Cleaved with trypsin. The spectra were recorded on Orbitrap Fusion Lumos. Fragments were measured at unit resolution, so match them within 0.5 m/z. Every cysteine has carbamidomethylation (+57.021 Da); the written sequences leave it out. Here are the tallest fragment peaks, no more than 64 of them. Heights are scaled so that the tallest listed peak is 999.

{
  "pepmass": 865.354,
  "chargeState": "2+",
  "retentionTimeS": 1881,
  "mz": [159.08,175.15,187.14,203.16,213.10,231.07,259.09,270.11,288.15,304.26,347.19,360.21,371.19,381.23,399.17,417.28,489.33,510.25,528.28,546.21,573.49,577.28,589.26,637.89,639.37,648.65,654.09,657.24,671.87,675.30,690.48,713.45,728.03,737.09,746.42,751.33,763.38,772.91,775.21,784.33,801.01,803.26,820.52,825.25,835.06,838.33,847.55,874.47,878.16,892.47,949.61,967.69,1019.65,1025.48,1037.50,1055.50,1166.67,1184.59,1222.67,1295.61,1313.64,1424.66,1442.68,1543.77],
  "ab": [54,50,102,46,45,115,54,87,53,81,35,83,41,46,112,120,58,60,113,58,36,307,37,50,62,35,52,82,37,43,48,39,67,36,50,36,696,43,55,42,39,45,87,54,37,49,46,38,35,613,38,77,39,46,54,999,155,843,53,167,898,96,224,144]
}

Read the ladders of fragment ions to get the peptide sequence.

For precursor m/z 865.354 and charge 2+: neutral mass 1728.693 Da.

y ladder (C-terminus first), start = water + proton (19.018):
y1 175.15: +156.13 = R
y2 304.26: +129.11 = E
y4 577.28: +273.02 = tentatively C(+57.02) + L/I, or S + W, order unknown
y5 763.38: +186.10 = W
y6 892.47: +129.09 = E
y7 1055.50: +163.03 = Y
y8 1184.59: +129.09 = E
y9 1313.64: +129.05 = E
y10 1442.68: +129.04 = E
y11 1543.77: +101.09 = T
Mass difference, last y ion to MH+: 185.93 = tentatively W, or A + D, or E + G, or S + V, order unknown

We read the b series from the N-terminus, starting from a proton (1.007):
b? 187.14: +186.13 = tentatively W, or A + D, or E + G, or S + V, order unknown
b? 288.15: +101.01 = T
b? 546.21: +258.06 = tentatively E + E
b? 675.30: +129.09 = E
b? 838.33: +163.03 = Y

These singly charged ions give only part of the sequence: [186.13]TEEEYEW[273.02]ER.

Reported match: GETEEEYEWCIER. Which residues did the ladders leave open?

The gap of 186.13 is GE, calculated 186.064.
The gap of 273.02 is C[Carbamidomethyl]I, calculated 273.115.
Its calculated mass is 1728.694 Da, and the precursor gives 1728.693.

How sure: 99%
Identified fragments: 1055.50: y7, 1313.64: y9, 1184.59: y8, 763.38: y5, 892.47: y6, 577.28: y4, 1442.68: y10, 1295.61: y9-H2O or b10-H2O, 1166.67: y8-H2O, 1543.77: y11, 417.28: b4 or y3, 528.28: b5-H2O, 399.17: b4-H2O, 187.14: b2, 1424.66: y10-H2O, 820.52: b7-H2O, 270.11: b3-H2O, 657.24: b6-H2O or y9++, 304.26: y2, 546.21: b5, 1037.50: y7-H2O, 288.15: b3, 746.42: y5-NH3, 175.15: y1, 838.33: b7, 675.30: b6, 874.47: y6-H2O